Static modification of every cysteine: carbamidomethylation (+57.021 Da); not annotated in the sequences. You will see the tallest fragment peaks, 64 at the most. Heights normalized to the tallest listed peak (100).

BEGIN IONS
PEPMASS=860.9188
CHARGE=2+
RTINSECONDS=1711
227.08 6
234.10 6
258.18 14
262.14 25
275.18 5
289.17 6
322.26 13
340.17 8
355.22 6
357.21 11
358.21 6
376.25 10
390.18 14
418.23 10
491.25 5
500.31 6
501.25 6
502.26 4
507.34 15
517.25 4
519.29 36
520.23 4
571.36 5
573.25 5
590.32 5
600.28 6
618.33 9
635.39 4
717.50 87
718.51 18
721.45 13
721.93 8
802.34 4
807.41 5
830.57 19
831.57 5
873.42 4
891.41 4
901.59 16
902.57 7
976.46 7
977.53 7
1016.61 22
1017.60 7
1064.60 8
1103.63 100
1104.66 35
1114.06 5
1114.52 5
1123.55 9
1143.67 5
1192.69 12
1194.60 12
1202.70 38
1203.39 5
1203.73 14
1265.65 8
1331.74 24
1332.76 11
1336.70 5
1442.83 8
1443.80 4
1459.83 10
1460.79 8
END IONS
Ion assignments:
* 275.18 = y3
* 376.25 = y4
* 507.34 = y5
* 717.50 = y7
* 830.57 = y8
* 901.59 = y9
* 1016.61 = y10
* 1103.63 = y11
* 1202.70 = y12
* 1331.74 = y13
* 1459.83 = y14
* 262.14 = b2
* 390.18 = b3
* 519.29 = b4
* 618.33 = b5
* 891.41 = b8
* 258.18 = y3-NH3
* 1442.83 = y14-NH3
* 721.45 = y14-H2O++
* 501.25 = b4-H2O
* 600.28 = b5-H2O
* 802.34 = b7-H2O
* 873.42 = b8-H2O
* 234.10 = a2
* 491.25 = a4
* 590.32 = a5
* 976.46 = a9
* 520.23 = b4 iso1
* 718.51 = y7 iso1
* 831.57 = y8 iso1
* 902.57 = y9 iso1
* 1017.60 = y10 iso1
* 1104.66 = y11 iso1
* 1332.76 = y13 iso1
* 1443.80 = y14-NH3 iso1
* 1460.79 = y14 iso1
Top candidate: TCQEVSDALPIMTGAK [99%]
Modifications: only the fixed ones
Formula: C71H121N19O26S2
Calculated monoisotopic mass: 1719.8172 Da
Error: +3.4 ppm
Intensity explained: 75%
Backbone bonds with an ion: 11 of 15
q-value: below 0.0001
Species: Nitrosopumilus maritimus
Residues whose order the peaks leave open: T1-C2, P10-I11, G14-K16

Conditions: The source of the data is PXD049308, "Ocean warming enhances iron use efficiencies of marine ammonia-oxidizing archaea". The material is from Nitrosopumilus maritimus SCM1. The sample: strain: SCM1; material: whole cells; medium: trace metal clean medium with 1 mM ammonia. Peptides were generated by digestion with trypsin. These spectra were measured on Orbitrap Fusion. Fragment m/z values are accurate only to about 0.5.